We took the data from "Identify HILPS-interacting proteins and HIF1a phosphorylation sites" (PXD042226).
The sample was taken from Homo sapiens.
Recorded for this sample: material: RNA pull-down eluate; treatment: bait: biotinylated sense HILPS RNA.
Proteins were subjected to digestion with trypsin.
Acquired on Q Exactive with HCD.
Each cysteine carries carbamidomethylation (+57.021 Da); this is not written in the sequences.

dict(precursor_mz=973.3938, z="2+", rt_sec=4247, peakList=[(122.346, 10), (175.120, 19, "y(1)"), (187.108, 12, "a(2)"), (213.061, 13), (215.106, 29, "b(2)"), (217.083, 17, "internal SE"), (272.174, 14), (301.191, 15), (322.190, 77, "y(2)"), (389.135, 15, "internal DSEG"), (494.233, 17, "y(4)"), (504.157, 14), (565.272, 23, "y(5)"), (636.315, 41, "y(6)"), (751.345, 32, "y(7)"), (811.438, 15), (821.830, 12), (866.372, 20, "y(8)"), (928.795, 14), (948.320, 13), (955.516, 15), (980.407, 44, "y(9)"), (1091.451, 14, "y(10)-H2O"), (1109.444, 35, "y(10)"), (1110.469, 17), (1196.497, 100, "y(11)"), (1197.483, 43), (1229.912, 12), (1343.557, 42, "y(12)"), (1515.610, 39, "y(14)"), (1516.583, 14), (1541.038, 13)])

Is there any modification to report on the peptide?
No modifications to list.

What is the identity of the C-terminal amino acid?
That is arginine (R).

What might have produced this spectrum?
* VDSEGDFSENDDAAGDFR | 99%

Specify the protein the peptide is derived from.
A-kinase anchor protein 8 (AKAP8, O43823), residues 321 to 338.

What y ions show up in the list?
y1, y2, y4, y5, y6, y7, y8, y9, y10, y11, y12 and y14.

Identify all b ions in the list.
b2.